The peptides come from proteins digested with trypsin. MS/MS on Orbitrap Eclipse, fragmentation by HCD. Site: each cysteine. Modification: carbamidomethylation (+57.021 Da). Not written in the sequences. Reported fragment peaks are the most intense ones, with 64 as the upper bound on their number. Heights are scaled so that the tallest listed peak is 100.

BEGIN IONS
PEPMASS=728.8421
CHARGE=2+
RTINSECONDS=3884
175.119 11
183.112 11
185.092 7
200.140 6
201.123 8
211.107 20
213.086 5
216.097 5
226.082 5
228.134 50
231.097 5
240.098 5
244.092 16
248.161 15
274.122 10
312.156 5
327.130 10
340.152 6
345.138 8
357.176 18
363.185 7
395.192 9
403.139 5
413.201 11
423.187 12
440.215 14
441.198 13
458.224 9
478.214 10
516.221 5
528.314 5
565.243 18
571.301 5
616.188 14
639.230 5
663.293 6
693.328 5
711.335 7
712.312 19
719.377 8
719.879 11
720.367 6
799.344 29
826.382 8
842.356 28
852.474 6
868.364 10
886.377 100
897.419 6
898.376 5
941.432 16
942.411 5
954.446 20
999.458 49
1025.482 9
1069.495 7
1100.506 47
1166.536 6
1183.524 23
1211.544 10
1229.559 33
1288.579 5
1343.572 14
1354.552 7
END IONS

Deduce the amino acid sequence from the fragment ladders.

For the precursor at m/z 728.8421 in charge state 2+, the neutral mass is 1455.670 Da.

The y ions, taken from the C-terminus, build up from water plus a proton (19.018):
y2 248.161: +229.143 = possibly K + T
y3 363.185: +115.024 = D
y4 478.214: +115.029 = D
y5 565.243: +87.029 = S
y6 712.312: +147.069 = F
y7 799.344: +87.032 = S
y8 886.377: +87.033 = S
y9 999.458: +113.081 = L/I
y10 1100.506: +101.048 = T
y11 1229.559: +129.053 = E
MH+ - last y ion: 227.12 = possibly L/I + N, or Q + V

b-ion series, N-terminus onward, starting at 1.007 (a proton):
b2 228.134: +227.127 = possibly A + R, or L/I + N, or Q + V
b3 357.176: +129.042 = E
b4 458.224: +101.048 = T
b5 571.301: +113.077 = L/I

Reading, N- to C-terminus: <gap 227.127>ETLSSFSDD<gap 229.143> (unresolved stretches are given as masses). I and L are not distinguished.

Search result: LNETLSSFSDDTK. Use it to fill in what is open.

LN weighs 227.127, for the gap of 227.127.
TK weighs 229.143, for the gap of 229.143.
Total: 1455.673 Da calculated, 1455.670 Da from the precursor.

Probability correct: 99%
Peak annotations: internal-LS-H2O at 183.11 | a2 at 200.14 | internal-LS at 201.12 | b2-NH3 at 211.11 | internal-ET-H2O at 213.09 | internal-NE-CO at 216.10 | internal-NE-H2O at 226.08 | b2 at 228.13 | internal-ET at 231.10 | internal-NE at 244.09 | y2 at 248.16 | internal-NET-H2O at 327.13 | b3-NH3 at 340.15 | internal-NET at 345.14 | b3 at 357.18 | y3 at 363.19 | b4-H2O at 440.22 | b4-NH3 at 441.20 | b4 at 458.22 | y4 at 478.21 | y5 at 565.24 | b5 at 571.30 | y12-H2O++ at 663.29 | y6 at 712.31 | y7 at 799.34 | y8-H2O at 868.36 | y8 at 886.38 | y9 at 999.46 | y10 at 1100.51 | y11-H2O at 1211.54 | y11 at 1229.56